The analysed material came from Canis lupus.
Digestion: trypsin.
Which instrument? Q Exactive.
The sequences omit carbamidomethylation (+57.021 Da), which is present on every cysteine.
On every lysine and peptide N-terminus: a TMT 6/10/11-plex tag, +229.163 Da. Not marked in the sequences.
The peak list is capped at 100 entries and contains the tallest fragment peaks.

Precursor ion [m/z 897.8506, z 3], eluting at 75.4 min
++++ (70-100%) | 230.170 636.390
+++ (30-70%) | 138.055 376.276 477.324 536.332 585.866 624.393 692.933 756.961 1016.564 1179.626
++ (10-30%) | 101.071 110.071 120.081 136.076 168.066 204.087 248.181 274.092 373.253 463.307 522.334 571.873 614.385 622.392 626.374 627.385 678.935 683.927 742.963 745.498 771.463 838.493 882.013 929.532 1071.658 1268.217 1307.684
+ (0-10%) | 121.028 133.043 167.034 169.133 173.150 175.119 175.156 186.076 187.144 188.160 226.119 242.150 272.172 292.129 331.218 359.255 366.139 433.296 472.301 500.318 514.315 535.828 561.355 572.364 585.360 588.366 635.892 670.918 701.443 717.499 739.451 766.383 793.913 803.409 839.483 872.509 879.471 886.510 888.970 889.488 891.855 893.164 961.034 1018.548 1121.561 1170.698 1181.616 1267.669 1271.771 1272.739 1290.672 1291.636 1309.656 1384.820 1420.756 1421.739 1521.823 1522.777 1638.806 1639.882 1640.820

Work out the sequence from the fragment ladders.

The precursor sits at m/z 897.8506 with charge 3+, so the neutral mass is 2690.530 Da.

y series | from C-terminus | start H2O + H+ (19.018):
y1 376.276: +357.258 = K(+229.16)
y2 477.324: +101.048 = T
y3 624.393: +147.069 = F
y4 771.463: +147.070 = F
y5 872.509: +101.046 = T
y6 929.532: +57.023 = G
y7 1016.564: +87.032 = S
y8 1179.626: +163.062 = Y
y9 1307.684: +128.058 = Q
y10 1420.756: +113.072 = L/I
y11 1521.823: +101.067 = T
Difference between MH+ and the last y ion: 1169.71 = an unassigned stretch

For the b series, read from the N-terminus and start from a proton (1.007):
b1 331.218: +330.211 = T with the terminal +229.16
b3 745.498: +414.280 = a gap that fits G + K(+229.16) (order open)
b ion 1071.658: +326.160 = an unassigned stretch
b ion 1271.771: +200.113 = a gap that fits L/I + S, or T + V (order open)

From b 1071.658, y 1521.823 and the neutral mass: 99.06 = V

What the steps support is T[gap 414.280][gap 326.160]VTLQYSGTFFTK; they leave the rest open. L is written for L/I.

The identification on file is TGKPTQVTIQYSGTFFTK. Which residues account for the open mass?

GK[+229.1629] accounts for the 414.280 gap (calc. 414.279).
PTQ accounts for the 326.160 gap (calc. 326.159).
The peptide's calculated mass is 2690.525 Da.

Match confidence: almost certain
Ions assigned: 376.276 is y1, 477.324 is y2, 624.393 is y3, 771.463 is y4, 872.509 is y5, 929.532 is y6, 1016.564 is y7, 1179.626 is y8, 1307.684 is y9, 1420.756 is y10, 1521.823 is y11, 331.218 is b1, 745.498 is b3, 373.253 is b3++, 472.301 is b5++, 1071.658 is b6, 536.332 is b6++, 585.866 is b7++, 1271.771 is b8, 636.390 is b8++, 692.933 is b9++, 756.961 is b10++, 838.493 is b11++, 882.013 is b12++, 627.385 is b8-H2O++, 683.927 is b9-H2O++, 717.499 is a3, 242.150 is IQ internal, 292.129 is QY internal, 101.071 is imm. Q, 120.081 is imm. F, 136.076 is imm. Y, 230.170 is cleaved tag